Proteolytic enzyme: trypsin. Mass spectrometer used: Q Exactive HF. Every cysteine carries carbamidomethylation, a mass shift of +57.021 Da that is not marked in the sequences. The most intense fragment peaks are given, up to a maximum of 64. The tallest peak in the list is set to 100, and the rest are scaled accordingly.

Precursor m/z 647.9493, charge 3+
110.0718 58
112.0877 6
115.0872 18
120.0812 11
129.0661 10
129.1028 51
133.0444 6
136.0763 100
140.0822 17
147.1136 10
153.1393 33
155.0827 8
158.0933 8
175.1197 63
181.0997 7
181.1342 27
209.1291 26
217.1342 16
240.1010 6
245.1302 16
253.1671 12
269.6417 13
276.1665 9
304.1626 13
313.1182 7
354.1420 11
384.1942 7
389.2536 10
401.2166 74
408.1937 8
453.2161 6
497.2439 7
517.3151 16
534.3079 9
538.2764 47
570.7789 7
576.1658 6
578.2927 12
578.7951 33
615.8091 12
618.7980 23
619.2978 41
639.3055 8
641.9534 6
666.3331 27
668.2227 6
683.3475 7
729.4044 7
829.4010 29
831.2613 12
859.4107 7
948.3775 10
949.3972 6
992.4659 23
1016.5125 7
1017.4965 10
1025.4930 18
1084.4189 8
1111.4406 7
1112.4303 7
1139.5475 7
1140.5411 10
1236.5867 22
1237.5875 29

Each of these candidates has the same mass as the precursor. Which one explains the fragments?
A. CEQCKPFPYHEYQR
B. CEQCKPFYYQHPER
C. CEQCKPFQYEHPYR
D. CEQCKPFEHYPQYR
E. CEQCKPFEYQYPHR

B fits best.

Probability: 90%
Annotation:
Imm-H 110.0718
Imm-R-NH3 112.0877
Imm-F 120.0812
a1 133.0444
Imm-Y 136.0763
y1-NH3 158.0933
y1 175.1197
int PF-CO 217.1342
int PF 245.1302
y4(2+) 269.6417
y2 304.1626
y3-NH3 384.1942
y3 401.2166
int PFY 408.1937
y4 538.2764
y9(2+) 618.7980
precursor-H2O(3+) 641.9534
y5 666.3331
y6 829.4010
y7 992.4659
y9 1236.5867
y9+i 1237.5875